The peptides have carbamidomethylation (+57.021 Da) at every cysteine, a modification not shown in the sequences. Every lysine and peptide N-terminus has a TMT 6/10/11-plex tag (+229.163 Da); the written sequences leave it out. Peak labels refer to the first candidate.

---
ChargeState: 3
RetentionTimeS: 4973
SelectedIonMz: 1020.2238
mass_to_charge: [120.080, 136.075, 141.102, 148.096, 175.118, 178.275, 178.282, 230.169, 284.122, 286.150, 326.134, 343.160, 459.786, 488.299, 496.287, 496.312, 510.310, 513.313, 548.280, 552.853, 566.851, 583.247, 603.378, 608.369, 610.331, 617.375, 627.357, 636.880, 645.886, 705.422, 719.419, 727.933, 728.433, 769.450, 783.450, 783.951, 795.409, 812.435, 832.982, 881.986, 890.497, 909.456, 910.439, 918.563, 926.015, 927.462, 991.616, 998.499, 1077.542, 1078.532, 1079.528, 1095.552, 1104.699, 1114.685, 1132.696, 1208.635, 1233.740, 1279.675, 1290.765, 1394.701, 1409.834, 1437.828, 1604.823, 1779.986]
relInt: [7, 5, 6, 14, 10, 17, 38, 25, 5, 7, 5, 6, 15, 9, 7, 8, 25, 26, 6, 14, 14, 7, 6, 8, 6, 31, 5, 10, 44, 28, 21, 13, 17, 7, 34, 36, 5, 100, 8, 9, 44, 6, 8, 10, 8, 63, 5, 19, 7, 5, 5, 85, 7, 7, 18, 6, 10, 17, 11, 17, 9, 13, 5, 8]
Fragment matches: [(812.44, "y7"), (1095.55, "y10"), (927.46, "y8"), (645.89, "b8++"), (890.50, "b12++"), (783.95, "b10++ iso1"), (783.45, "b10++"), (617.38, "b7++"), (513.31, "y4"), (510.31, "b5++"), (230.17, "tag ion"), (719.42, "b9++"), (998.50, "y9"), (1132.70, "b6"), (1279.68, "y12"), (1394.70, "y13"), (459.79, "b4++"), (566.85, "b6++"), (1437.83, "b9"), (1290.77, "b8"), (1233.74, "b7"), (918.56, "b4"), (175.12, "y1"), (636.88, "b8-H2O++"), (881.99, "b12-NH3++"), (1409.83, "a9"), (608.37, "b7-H2O++"), (910.44, "y8-NH3"), (926.02, "b13++"), (1779.99, "b12"), (832.98, "b11++"), (286.15, "y2-NH3"), (583.25, "int(PAN[Deamidated]GQN)"), (496.29, "y4-NH3"), (1104.70, "a6"), (1114.69, "b6-H2O"), (120.08, "immonium F"), (610.33, "y5-NH3"), (343.16, "int(QVD)"), (548.28, "y10++"), (1208.64, "y11"), (627.36, "y5"), (795.41, "y7-NH3"), (1078.53, "y10-NH3"), (1079.53, "y10-NH3 iso1"), (284.12, "int(PAN[Deamidated])")]
Top hit: TKTETITGFQVDAIPAN[Deamidated]GQNPIQR (0.99)
Chemical formula: C128[13C]8H222N34[15N]2O43
Monoisotopic mass: 3057.6501 Da
Error: -0.2 ppm
Bond coverage: 17 of 23
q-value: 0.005
Observed mass: 3057.650 Da
Order not shown by the fragments: T1-E4, G18-Q19, P21-Q23

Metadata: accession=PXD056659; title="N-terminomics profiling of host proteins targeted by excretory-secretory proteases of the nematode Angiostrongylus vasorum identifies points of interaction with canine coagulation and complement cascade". Species listed for the study: Canis lupus familiaris and Angiostrongylus vasorum. The study asks which canine blood proteins are cleaved by excretory/secretory proteins (ESP, containing proteases) of the nematode Angiostrongylus vasorum. Plasma and serum from 5 healthy dogs were incubated with ESP or PBS. N-terminal peptides were enriched by TAILS with TMT10plex labelling, so each run holds all 10 samples of one material, injected in technical triplicate. The sample: material: serum; health: healthy; tmt channels: Angiostrongylus vasorum ESP-treated and PBS control, 5 dogs each; extract: post-polymer N-terminal peptides (TAILS). The peptides result from digestion with trypsin. The spectra come from Orbitrap Fusion Lumos, and fragmentation was by HCD.